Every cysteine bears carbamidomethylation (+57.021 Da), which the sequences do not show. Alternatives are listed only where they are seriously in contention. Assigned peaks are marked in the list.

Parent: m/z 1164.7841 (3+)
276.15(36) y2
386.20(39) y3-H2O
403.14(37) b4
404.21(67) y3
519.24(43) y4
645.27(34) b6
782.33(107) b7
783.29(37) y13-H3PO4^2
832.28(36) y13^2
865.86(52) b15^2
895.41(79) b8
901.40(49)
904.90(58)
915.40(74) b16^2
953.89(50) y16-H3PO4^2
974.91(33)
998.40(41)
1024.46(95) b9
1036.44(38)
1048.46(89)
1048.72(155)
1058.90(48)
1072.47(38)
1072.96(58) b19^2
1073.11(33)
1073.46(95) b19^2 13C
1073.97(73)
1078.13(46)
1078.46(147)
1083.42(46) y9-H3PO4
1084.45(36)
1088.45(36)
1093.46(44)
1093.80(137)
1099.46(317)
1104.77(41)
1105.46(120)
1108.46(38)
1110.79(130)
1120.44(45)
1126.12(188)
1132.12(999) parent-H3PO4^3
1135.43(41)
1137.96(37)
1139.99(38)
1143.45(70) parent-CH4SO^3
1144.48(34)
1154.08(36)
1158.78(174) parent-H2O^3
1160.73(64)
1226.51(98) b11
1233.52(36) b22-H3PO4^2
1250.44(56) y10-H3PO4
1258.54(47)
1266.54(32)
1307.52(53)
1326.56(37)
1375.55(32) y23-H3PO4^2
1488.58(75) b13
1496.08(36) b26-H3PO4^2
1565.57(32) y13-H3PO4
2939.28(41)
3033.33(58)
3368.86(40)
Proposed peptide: ASEDELHLESDM(+15.99)DKNVSLDS(+79.97)HDENS(+79.97)DQEK
Match probability: 98%
Mods: oxidation on M12, phosphorylation on S20 and phosphorylation on S25 | Precursor error: +2.1 ppm | Explained intensity: 51% | Cleavages seen: 13 of 28 | Observed mass: 3491.330 Da

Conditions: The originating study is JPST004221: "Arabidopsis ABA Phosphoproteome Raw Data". The origin of the sample is Arabidopsis thaliana. Sample conditions: strain: Col-0; genotype: wild type; material: root; treatment: abscisic acid (ABA); dose: 50 µM; time: 0 min; extract: phosphopeptide enrichment (HAMMOC). Cleavage enzyme: trypsin. Fragmentation: HCD; instrument: Q Exactive.